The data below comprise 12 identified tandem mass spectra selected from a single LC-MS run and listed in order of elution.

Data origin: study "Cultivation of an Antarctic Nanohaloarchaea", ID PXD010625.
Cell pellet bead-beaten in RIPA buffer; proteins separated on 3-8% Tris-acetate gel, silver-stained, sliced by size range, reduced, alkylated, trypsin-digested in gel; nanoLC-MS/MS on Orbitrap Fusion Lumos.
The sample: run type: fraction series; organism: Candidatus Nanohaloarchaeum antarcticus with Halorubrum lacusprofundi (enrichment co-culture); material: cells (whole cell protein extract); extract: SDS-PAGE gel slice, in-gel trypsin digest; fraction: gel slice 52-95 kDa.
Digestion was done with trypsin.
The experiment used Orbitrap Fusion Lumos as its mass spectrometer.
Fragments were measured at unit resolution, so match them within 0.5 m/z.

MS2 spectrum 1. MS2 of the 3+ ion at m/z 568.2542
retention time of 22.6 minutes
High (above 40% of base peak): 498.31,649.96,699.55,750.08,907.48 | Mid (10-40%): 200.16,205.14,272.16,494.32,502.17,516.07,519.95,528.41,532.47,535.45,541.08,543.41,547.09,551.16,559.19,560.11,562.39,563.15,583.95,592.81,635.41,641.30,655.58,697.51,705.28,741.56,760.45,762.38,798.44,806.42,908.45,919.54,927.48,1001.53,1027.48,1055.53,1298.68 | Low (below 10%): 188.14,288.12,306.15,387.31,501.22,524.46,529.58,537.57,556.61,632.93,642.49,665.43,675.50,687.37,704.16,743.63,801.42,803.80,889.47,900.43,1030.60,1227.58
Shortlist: {"GM(+15.99)TVNEQEYHPEPR": 0.99}
Peak labels: 205.14 (b2+), 272.16 (y2+), 288.12 (b3-H2O+), 306.15 (b3+), 387.31 (b4-H2O+), 498.31 (y4+), 501.22 (b5-H2O+), 528.41 (y8++), 562.39 (prec-H2O+++), 583.95 (y9-H2O++), 592.81 (y9++), 635.41 (y5+), 649.96 (y10++), 699.55 (y11++), 750.08 (y12++), 798.44 (y6+), 927.48 (y7+), 1055.53 (y8+), 1298.68 (y10+)

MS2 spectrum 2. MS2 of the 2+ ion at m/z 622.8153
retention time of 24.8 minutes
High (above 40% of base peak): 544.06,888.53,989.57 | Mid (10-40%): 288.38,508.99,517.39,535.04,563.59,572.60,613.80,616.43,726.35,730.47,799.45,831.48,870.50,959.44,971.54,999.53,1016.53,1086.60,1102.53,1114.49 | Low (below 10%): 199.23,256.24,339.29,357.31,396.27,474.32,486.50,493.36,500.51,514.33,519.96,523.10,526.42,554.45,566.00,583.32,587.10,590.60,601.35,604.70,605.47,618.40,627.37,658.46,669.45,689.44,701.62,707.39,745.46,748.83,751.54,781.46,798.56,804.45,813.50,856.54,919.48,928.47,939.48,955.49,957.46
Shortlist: {"TGPTGTNVNDLR": 0.99}
Peak labels: 256.24 (b3+), 288.38 (y2+), 339.29 (b4-H2O+), 357.31 (b4+), 396.27 (b5-H2O+), 517.39 (y4+), 535.04 (y10-H2O++), 544.06 (y10++), 563.59 (y11-H2O++), 572.60 (y11++), 601.35 (a7+), 613.80 (prec-H2O++), 616.43 (y5+), 730.47 (y6+), 813.50 (y7-H2O+), 831.48 (y7+), 870.50 (y8-H2O+), 888.53 (y8+), 939.48 (b10-H2O+), 957.46 (b10+), 971.54 (y9-H2O+), 989.57 (y9+), 1086.60 (y10+)

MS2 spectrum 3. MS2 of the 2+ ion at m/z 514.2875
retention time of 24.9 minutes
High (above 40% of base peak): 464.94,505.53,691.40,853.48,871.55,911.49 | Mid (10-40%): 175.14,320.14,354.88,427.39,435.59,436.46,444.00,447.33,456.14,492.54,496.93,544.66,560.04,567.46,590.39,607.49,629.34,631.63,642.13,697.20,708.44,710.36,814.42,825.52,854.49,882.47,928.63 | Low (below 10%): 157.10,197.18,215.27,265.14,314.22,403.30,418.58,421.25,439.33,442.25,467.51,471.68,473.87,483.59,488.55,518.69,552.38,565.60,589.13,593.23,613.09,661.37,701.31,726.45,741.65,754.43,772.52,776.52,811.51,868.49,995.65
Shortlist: {"VGYTYLRR": 0.99}
Peak labels: 157.10 (b2+), 175.14 (y1+), 314.22 (y2-NH3+), 320.14 (b3+), 354.88 (y5++), 403.30 (b4-H2O+), 421.25 (b4+), 436.46 (y6++), 464.94 (y7++), 505.53 (prec-H2O++), 590.39 (y4-NH3+), 607.49 (y4+), 691.40 (y5-NH3+), 708.44 (y5+), 825.52 (a7+), 853.48 (b7+), 871.55 (y6+), 911.49 (y7-NH3+), 928.63 (y7+)

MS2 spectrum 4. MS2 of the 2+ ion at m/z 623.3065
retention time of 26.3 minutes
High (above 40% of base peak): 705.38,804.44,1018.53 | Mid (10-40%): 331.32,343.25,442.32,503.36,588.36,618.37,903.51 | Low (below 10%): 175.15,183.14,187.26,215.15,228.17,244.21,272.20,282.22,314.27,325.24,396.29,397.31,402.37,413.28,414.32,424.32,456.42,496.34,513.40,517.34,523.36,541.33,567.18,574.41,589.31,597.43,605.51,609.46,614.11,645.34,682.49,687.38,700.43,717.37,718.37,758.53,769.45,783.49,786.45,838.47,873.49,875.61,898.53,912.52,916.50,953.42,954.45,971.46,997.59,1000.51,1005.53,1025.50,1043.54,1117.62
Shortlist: {"GAVDVVSDGDGVR": 0.99}
Peak labels: 175.15 (y1+), 228.17 (b3+), 314.27 (y3-NH3+), 325.24 (b4-H2O+), 331.32 (y3+), 343.25 (b4+), 414.32 (a5+), 424.32 (b5-H2O+), 442.32 (b5+), 503.36 (y5+), 513.40 (a6+), 523.36 (b6-H2O+), 541.33 (b6+), 614.11 (prec-H2O++), 618.37 (y6+), 687.38 (y7-H2O+), 705.38 (y7+), 786.45 (y8-H2O+), 804.44 (y8+), 903.51 (y9+), 954.45 (b11-H2O+), 1000.51 (y10-H2O+), 1018.53 (y10+), 1043.54 (a12+), 1117.62 (y11+)

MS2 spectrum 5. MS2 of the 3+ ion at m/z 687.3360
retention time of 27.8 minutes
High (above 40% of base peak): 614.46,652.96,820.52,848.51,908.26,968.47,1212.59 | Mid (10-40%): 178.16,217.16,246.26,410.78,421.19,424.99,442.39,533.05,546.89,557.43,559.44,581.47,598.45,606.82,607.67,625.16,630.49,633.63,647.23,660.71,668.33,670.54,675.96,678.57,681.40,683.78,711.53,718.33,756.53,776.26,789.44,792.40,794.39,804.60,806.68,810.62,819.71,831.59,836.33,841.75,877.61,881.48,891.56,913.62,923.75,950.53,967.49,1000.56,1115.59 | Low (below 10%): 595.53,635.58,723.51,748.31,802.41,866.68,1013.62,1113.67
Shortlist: {"GRLDTAPHPFSSGTQFDAR": 0.99}
Peak labels: 246.26 (y2+), 424.99 (b8++), 442.39 (b4+), 546.89 (b10++), 581.47 (b11-H2O++), 606.82 (y11++), 614.46 (b6+), 681.40 (prec-H2O+++), 711.53 (b7+), 794.39 (y7+), 820.52 (a8+), 848.51 (b8+), 881.48 (y8+), 908.26 (b17++), 950.53 (y9-H2O+), 968.47 (y9+), 1115.59 (y10+), 1212.59 (y11+)

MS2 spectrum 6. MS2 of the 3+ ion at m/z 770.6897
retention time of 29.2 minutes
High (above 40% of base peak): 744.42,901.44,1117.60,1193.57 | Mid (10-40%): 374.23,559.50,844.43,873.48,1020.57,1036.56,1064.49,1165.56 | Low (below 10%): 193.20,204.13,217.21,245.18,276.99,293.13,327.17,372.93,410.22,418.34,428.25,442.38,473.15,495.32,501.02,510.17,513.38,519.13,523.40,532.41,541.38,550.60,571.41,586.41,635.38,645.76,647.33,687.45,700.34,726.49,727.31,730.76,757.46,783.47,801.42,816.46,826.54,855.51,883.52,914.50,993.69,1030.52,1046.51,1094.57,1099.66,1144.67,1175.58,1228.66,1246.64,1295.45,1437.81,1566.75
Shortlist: {"VREADEGSGYEPFEPDNTIGK": 0.99}
Peak labels: 193.20 (b3++), 204.13 (y2+), 372.93 (y7++), 418.34 (y4+), 532.41 (y5+), 559.50 (y10++), 571.41 (b5+), 645.76 (b12++), 647.33 (y6+), 700.34 (b6+), 726.49 (y7-H2O+), 744.42 (y7+), 757.46 (b7+), 816.46 (a8+), 844.43 (b8+), 855.51 (y8-H2O+), 873.48 (y8+), 883.52 (b9-H2O+), 901.44 (b9+), 1020.57 (y9+), 1036.56 (a10+), 1046.51 (b10-H2O+), 1064.49 (b10+), 1117.60 (y10+), 1175.58 (b11-H2O+), 1193.57 (b11+), 1228.66 (y11-H2O+), 1246.64 (y11+), 1437.81 (b13+), 1566.75 (b14+)

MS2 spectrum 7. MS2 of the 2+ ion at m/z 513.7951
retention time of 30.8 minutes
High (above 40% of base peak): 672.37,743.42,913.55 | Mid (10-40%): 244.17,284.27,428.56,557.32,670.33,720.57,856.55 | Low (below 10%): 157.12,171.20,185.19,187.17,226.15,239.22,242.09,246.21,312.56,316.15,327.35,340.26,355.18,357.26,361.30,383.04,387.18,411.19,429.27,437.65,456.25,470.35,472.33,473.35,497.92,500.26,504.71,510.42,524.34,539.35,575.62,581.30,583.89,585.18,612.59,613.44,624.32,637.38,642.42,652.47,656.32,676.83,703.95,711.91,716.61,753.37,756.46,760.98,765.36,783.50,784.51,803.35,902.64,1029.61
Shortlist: {"LGLADEALPK": 0.85, "LGIADEALPK": 0.15}
Peak labels for the first candidate: 171.20 (b2+), 226.15 (y2-H2O+), 244.17 (y2+), 284.27 (b3+), 327.35 (a4+), 340.26 (y3-NH3+), 357.26 (y3+), 428.56 (y8++ or y4+), 470.35 (b5+), 539.35 (y5-H2O+), 557.32 (y5+), 581.30 (b6-H2O+), 642.42 (a7+), 652.47 (b7-H2O+), 670.33 (b7+), 672.37 (y6+), 743.42 (y7+), 765.36 (b8-H2O+), 783.50 (b8+), 856.55 (y8+), 913.55 (y9+)

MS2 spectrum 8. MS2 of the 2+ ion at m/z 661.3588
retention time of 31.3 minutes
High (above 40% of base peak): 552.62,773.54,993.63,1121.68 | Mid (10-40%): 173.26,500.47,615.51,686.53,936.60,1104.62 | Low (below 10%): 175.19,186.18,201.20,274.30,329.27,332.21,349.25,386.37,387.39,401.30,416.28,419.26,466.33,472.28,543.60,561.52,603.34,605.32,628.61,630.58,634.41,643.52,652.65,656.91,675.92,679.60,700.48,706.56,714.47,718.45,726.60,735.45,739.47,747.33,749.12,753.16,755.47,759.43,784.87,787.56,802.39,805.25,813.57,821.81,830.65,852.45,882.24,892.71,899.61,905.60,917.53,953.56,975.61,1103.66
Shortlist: {"TVQGYSADLIVR": 0.99}
Peak labels: 173.26 (a2+), 175.19 (y1+), 201.20 (b2+), 274.30 (y2+), 329.27 (b3+), 386.37 (b4+), 387.39 (y3+), 500.47 (y4+), 552.62 (y10-H2O++), 615.51 (y5+), 686.53 (y6+), 755.47 (y7-H2O+), 773.54 (y7+), 917.53 (b9-H2O+), 936.60 (y8+), 975.61 (y9-H2O+), 993.63 (y9+), 1103.66 (y10-H2O+), 1104.62 (y10-NH3+), 1121.68 (y10+)

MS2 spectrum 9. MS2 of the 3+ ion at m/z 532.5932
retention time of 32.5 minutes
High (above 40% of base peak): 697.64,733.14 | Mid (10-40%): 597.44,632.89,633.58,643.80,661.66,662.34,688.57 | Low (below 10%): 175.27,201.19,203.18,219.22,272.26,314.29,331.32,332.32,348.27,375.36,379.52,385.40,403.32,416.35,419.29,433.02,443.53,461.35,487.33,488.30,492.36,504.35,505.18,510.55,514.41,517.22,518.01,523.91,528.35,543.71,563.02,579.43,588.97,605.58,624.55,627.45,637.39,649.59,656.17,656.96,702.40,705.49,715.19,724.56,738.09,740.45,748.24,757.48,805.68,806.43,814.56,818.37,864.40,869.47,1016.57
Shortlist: {"MAEAC(+57.02)FELALERR": 0.99}
Peak labels: 203.18 (b2+), 331.32 (y2+), 332.32 (b3+), 379.52 (y6++), 403.32 (b4+), 597.44 (y9++), 627.45 (y5-NH3+), 632.89 (y10++), 688.57 (y11-H2O++), 697.64 (y11++), 733.14 (y12++), 757.48 (y6+)

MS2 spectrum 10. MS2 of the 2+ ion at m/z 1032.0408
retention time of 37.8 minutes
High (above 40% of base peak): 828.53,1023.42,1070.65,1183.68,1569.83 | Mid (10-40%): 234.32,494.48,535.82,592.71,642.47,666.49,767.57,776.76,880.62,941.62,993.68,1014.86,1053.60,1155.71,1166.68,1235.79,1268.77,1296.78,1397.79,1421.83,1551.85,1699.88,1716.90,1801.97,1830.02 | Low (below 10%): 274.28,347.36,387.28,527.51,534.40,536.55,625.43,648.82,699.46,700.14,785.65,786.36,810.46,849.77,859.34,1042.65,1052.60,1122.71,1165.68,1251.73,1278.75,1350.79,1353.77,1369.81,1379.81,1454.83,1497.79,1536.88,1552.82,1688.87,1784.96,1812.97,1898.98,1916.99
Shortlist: {"QRLEDADIEILTGDFISK": 0.99}
Peak labels: 234.32 (y2+), 347.36 (y3+), 494.48 (y4+), 527.51 (b4+), 535.82 (b9++), 592.71 (b10++), 625.43 (b5-NH3+), 642.47 (b5+), 666.49 (y6+), 699.46 (b12++), 767.57 (y7+), 785.65 (b14++), 810.46 (b7-H2O+), 828.53 (b7+), 880.62 (y8+), 941.62 (b8+), 993.68 (y9+), 1023.42 (prec-H2O++), 1042.65 (a9+), 1052.60 (b9-H2O+), 1053.60 (b9-NH3+), 1070.65 (b9+), 1122.71 (y10+), 1155.71 (a10+), 1165.68 (b10-H2O+), 1166.68 (b10-NH3+), 1183.68 (b10+), 1235.79 (y11+), 1268.77 (a11+), 1278.75 (b11-H2O+), 1296.78 (b11+), 1350.79 (y12+), 1369.81 (a12+), 1379.81 (b12-H2O+), 1397.79 (b12+), 1421.83 (y13+), 1454.83 (b13+), 1536.88 (y14+), 1551.85 (b14-H2O+), 1569.83 (b14+), 1699.88 (b15-NH3+), 1716.90 (b15+), 1812.97 (b16-NH3+), 1830.02 (b16+), 1898.98 (b17-H2O+), 1916.99 (b17+)

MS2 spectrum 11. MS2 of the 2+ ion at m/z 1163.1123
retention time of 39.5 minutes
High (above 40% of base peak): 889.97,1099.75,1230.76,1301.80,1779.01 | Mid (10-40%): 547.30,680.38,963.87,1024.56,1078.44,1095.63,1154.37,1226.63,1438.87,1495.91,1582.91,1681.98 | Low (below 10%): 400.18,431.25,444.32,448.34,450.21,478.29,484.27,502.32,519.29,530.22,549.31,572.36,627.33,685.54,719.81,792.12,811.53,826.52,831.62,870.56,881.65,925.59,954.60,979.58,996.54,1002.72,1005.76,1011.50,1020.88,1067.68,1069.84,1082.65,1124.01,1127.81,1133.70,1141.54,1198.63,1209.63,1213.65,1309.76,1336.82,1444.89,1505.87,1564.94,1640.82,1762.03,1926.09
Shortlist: {"AVDNFPVSGHAMPIGFIQAVVR": 0.99}
Peak labels: 400.18 (b4+), 444.32 (y4+), 519.29 (a5+), 530.22 (b5-NH3+), 547.30 (b5+), 572.36 (y5+), 627.33 (b6-NH3+), 685.54 (y6+), 792.12 (y15++), 870.56 (b9-NH3+), 889.97 (y17++), 954.60 (y18-H2O++), 963.87 (y18++), 996.54 (a10+), 1002.72 (y9+), 1020.88 (y19++), 1024.56 (b10+), 1078.44 (y20++ or b11-NH3+), 1082.65 (y10-NH3+), 1095.63 (b11+), 1099.75 (y10+), 1127.81 (y21++), 1154.37 (prec-H2O++), 1198.63 (a12+), 1209.63 (b12-NH3+), 1213.65 (y11-NH3+), 1226.63 (b12+), 1230.76 (y11+), 1301.80 (y12+), 1438.87 (y13+), 1495.91 (y14+), 1564.94 (y15-H2O+), 1582.91 (y15+), 1640.82 (b16+), 1681.98 (y16+), 1762.03 (y17-NH3+), 1779.01 (y17+), 1926.09 (y18+)

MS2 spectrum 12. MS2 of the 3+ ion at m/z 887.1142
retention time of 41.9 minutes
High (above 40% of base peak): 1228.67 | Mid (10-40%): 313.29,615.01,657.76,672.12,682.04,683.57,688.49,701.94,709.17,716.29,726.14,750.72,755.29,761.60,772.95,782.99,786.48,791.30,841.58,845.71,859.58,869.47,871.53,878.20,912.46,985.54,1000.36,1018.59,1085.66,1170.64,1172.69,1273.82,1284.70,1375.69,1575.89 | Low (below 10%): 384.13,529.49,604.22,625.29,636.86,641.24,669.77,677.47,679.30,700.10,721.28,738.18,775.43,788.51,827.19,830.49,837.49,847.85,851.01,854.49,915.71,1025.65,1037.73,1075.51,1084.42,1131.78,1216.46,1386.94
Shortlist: {"NVVALGAAC(+57.02)EVAEFPIENLDSALEK": 0.90}
Peak labels: 313.29 (b3+), 615.01 (y11++), 625.29 (b7+), 688.49 (y12++), 775.43 (y7+), 788.51 (y14++), 871.53 (y8-H2O+), 985.54 (b10+), 1018.59 (y9+), 1084.42 (b11+), 1131.78 (y10+), 1228.67 (y11+), 1284.70 (b13+), 1375.69 (y12+), 1575.89 (y14+)